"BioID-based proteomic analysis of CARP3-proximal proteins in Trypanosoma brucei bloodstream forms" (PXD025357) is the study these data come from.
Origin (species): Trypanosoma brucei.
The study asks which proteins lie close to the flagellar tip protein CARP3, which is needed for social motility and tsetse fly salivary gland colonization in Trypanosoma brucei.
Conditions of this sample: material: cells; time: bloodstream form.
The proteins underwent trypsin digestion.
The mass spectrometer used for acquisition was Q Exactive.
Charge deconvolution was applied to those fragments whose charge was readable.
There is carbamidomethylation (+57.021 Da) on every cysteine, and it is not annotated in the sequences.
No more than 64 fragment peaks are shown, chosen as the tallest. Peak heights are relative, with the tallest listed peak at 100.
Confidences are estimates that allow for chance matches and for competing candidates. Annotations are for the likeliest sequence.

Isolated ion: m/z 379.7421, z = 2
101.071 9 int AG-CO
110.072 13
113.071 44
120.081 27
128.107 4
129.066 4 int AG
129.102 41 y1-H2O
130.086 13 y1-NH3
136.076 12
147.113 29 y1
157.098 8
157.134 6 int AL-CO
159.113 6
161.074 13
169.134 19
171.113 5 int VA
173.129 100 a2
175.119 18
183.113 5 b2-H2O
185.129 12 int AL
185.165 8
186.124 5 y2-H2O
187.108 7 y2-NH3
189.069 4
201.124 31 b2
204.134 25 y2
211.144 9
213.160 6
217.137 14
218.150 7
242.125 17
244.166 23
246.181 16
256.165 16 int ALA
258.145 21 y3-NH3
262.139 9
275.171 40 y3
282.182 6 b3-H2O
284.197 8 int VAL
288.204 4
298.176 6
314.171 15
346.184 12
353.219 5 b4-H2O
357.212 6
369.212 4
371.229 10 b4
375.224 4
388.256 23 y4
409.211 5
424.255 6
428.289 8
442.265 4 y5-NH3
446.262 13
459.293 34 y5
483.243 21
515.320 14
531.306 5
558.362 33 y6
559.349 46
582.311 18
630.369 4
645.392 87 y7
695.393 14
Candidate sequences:
1) ISVALAGK [confident]
Modifications: none
Elemental formula: C34H63N9O10
Explained intensity: 55%
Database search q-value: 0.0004
Source protein: 40S ribosomal protein S25 (Tb03.1J15.510, Q57XX0)
Residues: 77-84
Precursor neutral mass: 757.470 Da